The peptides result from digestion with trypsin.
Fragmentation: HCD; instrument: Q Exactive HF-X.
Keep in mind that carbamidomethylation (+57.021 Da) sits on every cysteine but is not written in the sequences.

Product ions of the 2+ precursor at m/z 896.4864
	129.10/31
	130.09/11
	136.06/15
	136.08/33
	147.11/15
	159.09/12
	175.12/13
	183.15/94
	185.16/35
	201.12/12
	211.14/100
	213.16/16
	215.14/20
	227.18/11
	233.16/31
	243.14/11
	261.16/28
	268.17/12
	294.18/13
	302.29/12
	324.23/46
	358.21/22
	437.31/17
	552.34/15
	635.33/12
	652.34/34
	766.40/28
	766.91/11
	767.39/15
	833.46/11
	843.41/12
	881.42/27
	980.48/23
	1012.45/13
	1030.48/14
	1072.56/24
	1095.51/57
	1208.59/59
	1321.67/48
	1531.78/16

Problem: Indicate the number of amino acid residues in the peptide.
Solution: The peptide has 15 residues.

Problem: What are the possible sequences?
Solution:
1) LFPIILDVDNPNFFK (confidence 99%)

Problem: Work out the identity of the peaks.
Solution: 129.10: y1-H2O, 130.09: y1-NH3, 147.11: y1, 233.16: a2, 261.16: b2, 294.18: y2, 324.23: int. PII, 358.21: b3, 437.31: int. PIIL, 552.34: int. PIILD, 652.34: y5, 881.42: y7, 980.48: y8, 1095.51: y9, 1208.59: y10, 1321.67: y11